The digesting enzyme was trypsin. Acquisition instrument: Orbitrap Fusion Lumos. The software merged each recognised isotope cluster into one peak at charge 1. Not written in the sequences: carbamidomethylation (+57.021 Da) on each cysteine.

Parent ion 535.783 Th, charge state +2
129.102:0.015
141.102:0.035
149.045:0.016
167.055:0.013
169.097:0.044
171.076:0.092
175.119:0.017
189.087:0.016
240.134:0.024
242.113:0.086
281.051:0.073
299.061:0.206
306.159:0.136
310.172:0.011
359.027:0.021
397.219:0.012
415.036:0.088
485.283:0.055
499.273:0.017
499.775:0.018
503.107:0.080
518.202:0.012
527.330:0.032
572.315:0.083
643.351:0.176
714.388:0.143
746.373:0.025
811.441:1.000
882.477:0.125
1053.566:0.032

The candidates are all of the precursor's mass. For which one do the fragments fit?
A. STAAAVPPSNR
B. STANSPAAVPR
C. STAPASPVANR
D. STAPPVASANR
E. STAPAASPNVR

STAPAASPNVR, labeled E.

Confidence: confident, 99%
Peaks accounted for: y8 at 811.441 | y6 at 643.351 | y7 at 714.388 | y9 at 882.477 | b2-H2O at 171.076 | b3-H2O at 242.113 | y5 at 572.315 | y4 at 485.283 | int AP at 169.097 | int AP-CO at 141.102 | int APA at 240.134 | y1 at 175.119 | b2 at 189.087 | y8-H2O^2 at 397.219